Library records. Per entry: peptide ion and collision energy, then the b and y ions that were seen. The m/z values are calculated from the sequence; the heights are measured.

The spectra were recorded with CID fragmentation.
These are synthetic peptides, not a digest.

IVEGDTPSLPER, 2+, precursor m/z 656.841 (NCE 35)
213.160, 13 <b2>
342.202, 9 <b3>
349.695, 4 <y6²⁺>
399.224, 3 <b4>
401.214, 98 <y3>
486.243, 1 <y9²⁺>
514.251, 23 <b5>
550.765, 62 <y10²⁺>
600.299, 10 <y11²⁺>
601.330, 5 <y5>
615.298, 50 <b6>
698.383, 100 <y6>
712.351, 1 <b7>
799.383, 38 <b8>
912.467, 53 <b9>
914.458, 14 <y8>
971.479, 46 <y9>
1100.522, 74 <y10>
1138.563, 3 <b11>
1199.590, 1 <y11>

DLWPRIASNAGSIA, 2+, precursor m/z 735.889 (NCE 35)
347.193, 2 <y4>
415.198, 14 <b3>
418.230, 5 <y5>
512.250, 7 <b4>
528.793, 9 <y11²⁺>
532.273, 12 <y6>
591.307, 14 <b11²⁺>
619.305, 16 <y7>
621.833, 40 <y12²⁺>
634.823, 70 <b12²⁺>
668.352, 28 <b5>
678.375, 7 <y13²⁺>
690.342, 19 <y8>
691.365, 100 <b13²⁺>
781.436, 7 <b6>
852.473, 26 <b7>
939.505, 9 <b8>
1053.548, 12 <b9>
1056.580, 49 <y11>
1124.585, 14 <b10>
1181.606, 7 <b11>
1268.638, 19 <b12>

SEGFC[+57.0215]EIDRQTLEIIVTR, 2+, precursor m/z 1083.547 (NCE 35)
375.235, 2 <y3>
421.172, 1 <b4>
488.319, 4 <y4>
547.732, 2 <b9²⁺>
581.202, 2 <b5>
601.403, 21 <y5>
611.761, 2 <b10²⁺>
614.872, 69 <y10²⁺>
662.285, 1 <b11²⁺>
672.386, 2 <y11²⁺>
710.245, 4 <b6>
718.827, 3 <b12²⁺>
728.928, 9 <y12²⁺>
730.446, 7 <y6>
783.349, 6 <b13²⁺>
793.449, 4 <y13²⁺>
823.329, 3 <b7>
839.891, 5 <b14²⁺>
843.530, 7 <y7>
873.464, 5 <y14²⁺>
896.433, 2 <b15²⁺>
938.356, 8 <b8>
944.578, 11 <y8>
945.967, 7 <b16²⁺>
946.999, 6 <y15²⁺>
975.509, 100 <y16²⁺>
996.491, 3 <b17²⁺>
1040.031, 12 <y17²⁺>
1072.636, 11 <y9>
1094.457, 4 <b9>
1222.516, 4 <b10>
1228.737, 15 <y10>
1323.563, 4 <b11>
1343.764, 2 <y11>
1436.647, 5 <b12>
1565.690, 17 <b13>
1678.774, 6 <b14>
1791.858, 5 <b15>
1890.927, 3 <b16>
1991.974, 5 <b17>

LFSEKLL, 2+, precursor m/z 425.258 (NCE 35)
132.102, 2 <y1>
261.160, 37 <b2>
348.192, 3 <b3>
359.710, 1 <b6²⁺>
368.716, 2 <y6²⁺>
373.281, 2 <y3>
502.324, 3 <y4>
589.356, 100 <y5>
605.329, 1 <b5>
718.413, 9 <b6>
736.424, 6 <y6>

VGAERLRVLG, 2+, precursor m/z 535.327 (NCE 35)
157.097, 4 <b2>
189.123, 8 <y2>
228.134, 4 <b3>
288.192, 2 <y3>
313.685, 3 <b6²⁺>
357.177, 100 <b4>
391.735, 100 <b7²⁺>
421.764, 7 <y7²⁺>
441.269, 46 <b8²⁺>
444.293, 18 <y4>
457.283, 14 <y8²⁺>
485.793, 21 <y9²⁺>
497.811, 81 <b9²⁺>
513.278, 30 <b5>
557.377, 41 <y5>
626.362, 7 <b6>
713.478, 4 <y6>
782.463, 4 <b7>
842.521, 1 <y7>
881.532, 3 <b8>
970.579, 1 <y9>

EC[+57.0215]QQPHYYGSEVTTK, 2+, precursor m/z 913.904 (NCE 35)
349.208, 7 <y3>
418.139, 3 <b3>
448.277, 6 <y4>
524.253, 4 <y9²⁺>
546.198, 5 <b4>
577.319, 4 <y5>
641.309, 7 <y11²⁺>
664.351, 4 <y6>
690.270, 2 <b11²⁺>
721.373, 26 <y7>
739.804, 1 <b12²⁺>
769.368, 6 <y13²⁺>
780.309, 8 <b6>
790.328, 1 <b13²⁺>
840.852, 8 <b14²⁺>
849.383, 13 <y14²⁺>
884.436, 43 <y8>
943.373, 13 <b7>
1047.499, 22 <y9>
1106.436, 15 <b8>
1163.458, 3 <b9>
1184.558, 7 <y10>
1250.490, 2 <b10>
1281.611, 100 <y11>
1379.532, 8 <b11>
1409.670, 3 <y12>
1478.600, 9 <b12>
1537.728, 1 <y13>
1579.648, 4 <b13>
1680.696, 1 <b14>

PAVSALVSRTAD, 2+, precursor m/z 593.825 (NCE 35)
205.082, 2 <y2>
268.166, 8 <b3>
306.130, 3 <y3>
324.669, 1 <y6²⁺>
355.198, 5 <b4>
381.211, 2 <y7²⁺>
426.235, 12 <b5>
441.264, 15 <b9²⁺>
460.246, 2 <y9²⁺>
462.231, 16 <y4>
491.788, 38 <b10²⁺>
509.780, 8 <y10²⁺>
527.306, 23 <b11²⁺>
539.319, 30 <b6>
545.299, 5 <y11²⁺>
549.263, 100 <y5>
638.387, 13 <b7>
648.331, 29 <y6>
725.419, 10 <b8>
761.415, 34 <y7>
832.452, 11 <y8>
881.520, 13 <b9>
919.484, 23 <y9>
982.568, 7 <b10>
1018.553, 13 <y10>
1089.590, 3 <y11>

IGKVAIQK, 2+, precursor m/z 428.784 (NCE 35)
147.113, 14 <y1>
171.113, 6 <b2>
275.171, 8 <y2>
299.208, 18 <b3>
343.732, 76 <y6²⁺>
355.732, 4 <b7²⁺>
372.242, 100 <y7²⁺>
388.255, 13 <y3>
398.276, 36 <b4>
459.293, 59 <y4>
469.313, 13 <b5>
558.361, 84 <y5>
582.397, 23 <b6>
686.456, 16 <y6>
710.456, 25 <b7>
743.477, 45 <y7>

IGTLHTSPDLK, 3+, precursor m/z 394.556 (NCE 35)
130.602, 2 <y2²⁺>
147.113, 3 <y1>
171.113, 9 <b2>
260.197, 93 <y2>
261.655, 16 <b5²⁺>
272.160, 1 <b3>
355.695, 2 <b7²⁺>
385.245, 5 <b4>
399.211, 1 <y7²⁺>
455.753, 2 <y8²⁺>
461.735, 80 <b9²⁺>
472.277, 3 <y4>
506.277, 30 <y9²⁺>
518.277, 1 <b10²⁺>
522.303, 2 <b5>
534.788, 100 <y10²⁺>
559.309, 2 <y5>
660.356, 4 <y6>
710.383, 7 <b7>

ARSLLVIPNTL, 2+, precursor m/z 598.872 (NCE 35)
233.150, 1 <y2>
425.779, 10 <b8²⁺>
428.262, 1 <b4>
444.245, 94 <y4>
533.324, 21 <b10²⁺>
541.346, 4 <b5>
557.329, 28 <y5>
640.414, 34 <b6>
656.398, 1 <y6>
753.498, 100 <b7>
964.594, 2 <b9>

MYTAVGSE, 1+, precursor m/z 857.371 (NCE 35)
292.114, 3 <y3>
295.111, 3 <b2>
391.182, 20 <y4>
396.159, 6 <b3>
462.219, 14 <y5>
467.196, 19 <b4>
563.267, 25 <y6>
566.264, 100 <b5>
623.286, 34 <b6>
710.318, 48 <b7>
726.330, 1 <y7>

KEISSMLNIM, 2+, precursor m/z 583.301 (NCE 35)
258.145, 1 <b2>
263.142, 12 <y2>
371.229, 17 <b3>
377.185, 7 <y3>
395.212, 1 <b7²⁺>
452.234, 18 <b8²⁺>
458.261, 7 <b4>
490.269, 15 <y4>
508.776, 100 <b9²⁺>
545.293, 7 <b5>
621.310, 4 <y5>
676.333, 15 <b6>
708.342, 4 <y6>
789.417, 23 <b7>
795.374, 8 <y7>
903.460, 53 <b8>
908.458, 2 <y8>
1016.544, 45 <b9>